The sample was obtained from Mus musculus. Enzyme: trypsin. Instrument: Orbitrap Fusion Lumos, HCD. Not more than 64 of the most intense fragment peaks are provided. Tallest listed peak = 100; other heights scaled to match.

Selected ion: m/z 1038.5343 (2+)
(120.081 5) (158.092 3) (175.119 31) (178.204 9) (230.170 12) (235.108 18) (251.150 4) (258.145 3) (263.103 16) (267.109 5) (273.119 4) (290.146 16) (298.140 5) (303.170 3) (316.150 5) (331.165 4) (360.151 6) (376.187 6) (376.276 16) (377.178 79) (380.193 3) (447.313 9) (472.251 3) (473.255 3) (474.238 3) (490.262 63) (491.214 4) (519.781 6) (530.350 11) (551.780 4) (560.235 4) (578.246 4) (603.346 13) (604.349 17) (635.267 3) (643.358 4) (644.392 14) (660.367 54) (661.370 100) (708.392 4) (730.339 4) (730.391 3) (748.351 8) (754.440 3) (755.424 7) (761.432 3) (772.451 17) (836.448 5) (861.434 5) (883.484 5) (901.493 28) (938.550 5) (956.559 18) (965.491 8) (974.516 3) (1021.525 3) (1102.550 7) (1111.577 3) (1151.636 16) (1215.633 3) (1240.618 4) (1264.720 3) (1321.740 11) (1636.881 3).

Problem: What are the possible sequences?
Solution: DFIDSLGLLHEQNM(ox)AK(tmt)
Posterior probability: 99%

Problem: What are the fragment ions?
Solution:
376.276  y1 +K(tmt)
447.313  y2 +A
708.392  y4 +NM(ox)
836.448  y5 +Q
965.491  y6 +E
1102.550  y7 +H
1215.633  y8 +L
263.103  b2 +DF
376.187  b3 +I
491.214  b4 +D
578.246  b5 +S
748.351  b7 +LG
861.434  b8 +L
974.516  b9 +L
1111.577  b10 +H
1240.618  b11 +E
530.350  y3-CH4SO
644.392  y4-CH4SO
772.451  y5-CH4SO
901.493  y6-CH4SO
1151.636  y8-CH4SO
1264.720  y9-CH4SO
1321.740  y10-CH4SO
1636.881  y13-CH4SO
560.235  b5-H2O
730.339  b7-H2O
235.108  a2
120.081  Imm-F
230.170  cleaved tag

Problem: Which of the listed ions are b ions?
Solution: b2, b3, b4, b5, b7, b8, b9, b10 and b11.

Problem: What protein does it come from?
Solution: Eukaryotic translation initiation factor 3 subunit M (Eif3m, Q99JX4), residues 261 to 276.

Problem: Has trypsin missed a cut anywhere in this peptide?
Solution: No missed sites.

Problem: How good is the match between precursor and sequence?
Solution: The calculated m/z is 1038.5353, so the error is -1.0 ppm.